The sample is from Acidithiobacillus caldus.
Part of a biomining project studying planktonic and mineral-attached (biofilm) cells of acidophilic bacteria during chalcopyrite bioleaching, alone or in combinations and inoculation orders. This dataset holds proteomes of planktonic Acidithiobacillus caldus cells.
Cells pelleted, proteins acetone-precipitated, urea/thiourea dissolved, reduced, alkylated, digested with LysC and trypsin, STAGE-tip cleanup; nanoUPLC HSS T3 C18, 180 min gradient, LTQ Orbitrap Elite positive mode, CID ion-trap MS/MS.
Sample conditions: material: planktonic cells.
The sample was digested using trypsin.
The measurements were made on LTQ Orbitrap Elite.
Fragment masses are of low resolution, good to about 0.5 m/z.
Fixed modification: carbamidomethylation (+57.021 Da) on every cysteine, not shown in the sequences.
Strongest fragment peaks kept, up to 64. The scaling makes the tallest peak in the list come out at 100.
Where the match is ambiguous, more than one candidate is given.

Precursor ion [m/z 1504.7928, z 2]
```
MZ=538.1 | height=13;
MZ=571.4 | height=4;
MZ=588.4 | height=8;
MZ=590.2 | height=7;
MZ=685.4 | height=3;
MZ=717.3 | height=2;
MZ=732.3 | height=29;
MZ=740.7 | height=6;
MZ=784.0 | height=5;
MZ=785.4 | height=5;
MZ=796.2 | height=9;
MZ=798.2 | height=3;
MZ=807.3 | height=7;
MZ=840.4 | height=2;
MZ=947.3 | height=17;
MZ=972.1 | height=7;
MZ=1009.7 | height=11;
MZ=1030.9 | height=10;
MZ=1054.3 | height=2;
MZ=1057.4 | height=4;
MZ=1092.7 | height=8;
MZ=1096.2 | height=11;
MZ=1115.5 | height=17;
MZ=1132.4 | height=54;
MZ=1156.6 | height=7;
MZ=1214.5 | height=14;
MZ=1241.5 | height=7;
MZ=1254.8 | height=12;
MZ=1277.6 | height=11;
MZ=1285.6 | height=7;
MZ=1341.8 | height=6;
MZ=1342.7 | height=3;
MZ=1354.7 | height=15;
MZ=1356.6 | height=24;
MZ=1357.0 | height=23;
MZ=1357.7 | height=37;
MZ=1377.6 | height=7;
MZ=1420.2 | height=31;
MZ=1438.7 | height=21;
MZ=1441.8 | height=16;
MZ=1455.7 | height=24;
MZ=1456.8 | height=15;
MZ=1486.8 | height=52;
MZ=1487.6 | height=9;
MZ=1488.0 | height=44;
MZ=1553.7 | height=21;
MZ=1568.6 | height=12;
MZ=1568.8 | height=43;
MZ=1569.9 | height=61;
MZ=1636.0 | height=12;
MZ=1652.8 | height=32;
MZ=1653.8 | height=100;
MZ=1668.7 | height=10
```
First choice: VLAQDLVDEATGEVIVAANEALDAEILAR, probability 0.90
Modified residues: none | Formula: C130H218N34O47 | Explained intensity: 23% | Bond coverage: 6 of 28 | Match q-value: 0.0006 | Order taken from the database: V1-D5, L6-V14, N19-R29
Identified fragments: 785.4 -> y15++, 1214.5 -> y11, 1241.5 -> y24++, 1285.6 -> y12, 1356.6 -> y13, 1438.7 -> y14-NH3, 1455.7 -> y14, 1456.8 -> y14 13C, 1553.7 -> b15, 1568.8 -> y15, 1652.8 -> b16